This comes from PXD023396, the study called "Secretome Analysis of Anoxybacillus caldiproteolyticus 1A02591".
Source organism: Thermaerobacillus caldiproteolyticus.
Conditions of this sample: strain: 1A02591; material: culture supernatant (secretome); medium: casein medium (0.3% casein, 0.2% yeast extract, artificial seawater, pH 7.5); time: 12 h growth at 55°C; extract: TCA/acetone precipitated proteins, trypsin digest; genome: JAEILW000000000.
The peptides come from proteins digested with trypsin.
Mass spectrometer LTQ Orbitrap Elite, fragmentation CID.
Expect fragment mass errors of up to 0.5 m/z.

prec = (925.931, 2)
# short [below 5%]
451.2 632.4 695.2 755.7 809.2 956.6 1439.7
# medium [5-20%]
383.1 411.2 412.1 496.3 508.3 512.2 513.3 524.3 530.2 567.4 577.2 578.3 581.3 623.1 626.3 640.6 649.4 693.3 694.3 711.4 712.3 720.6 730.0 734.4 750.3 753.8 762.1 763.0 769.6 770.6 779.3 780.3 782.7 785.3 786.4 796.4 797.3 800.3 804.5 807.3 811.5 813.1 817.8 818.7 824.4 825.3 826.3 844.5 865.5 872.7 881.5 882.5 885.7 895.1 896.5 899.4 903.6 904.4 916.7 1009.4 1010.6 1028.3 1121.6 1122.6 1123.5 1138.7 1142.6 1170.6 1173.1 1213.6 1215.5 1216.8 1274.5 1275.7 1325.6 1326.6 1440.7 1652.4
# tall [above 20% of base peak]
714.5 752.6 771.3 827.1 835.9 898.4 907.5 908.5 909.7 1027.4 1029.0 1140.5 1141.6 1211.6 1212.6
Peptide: AKDFDHALEIANNTEY
Reliability: 99%
PTMs: none | Molecular formula: C81H119N21O29 | Calculated monoisotopic mass: 1849.8483 Da | Matched intensity: 35% | Protein match: 1-pyrroline-5-carboxylate dehydrogenase (rocA, A0A7V9ZA40) | Specificity: one end was not made by the enzyme
Peaks accounted for: 412.1 y3; 824.4 y7; 1274.5 y11; 577.2 b5; 785.3 b7; 898.4 b8; 1027.4 b9; 1140.5 b10; 1211.6 b11; 1325.6 b12; 1439.7 b13; 720.6 b13(2+); 771.3 b14(2+); 693.3 y6-H2O; 807.3 y7-NH3; 1009.4 b9-H2O; 1122.6 b10-H2O; 711.4 y6 or b13-H2O(2+); 881.5 y15-H2O(2+) or b8-NH3; 916.7 precursor-H2O(2+); 786.4 b7 13C; 899.4 b8 13C; 1028.3 b9 13C; 1141.6 b10 13C; 1212.6 b11 13C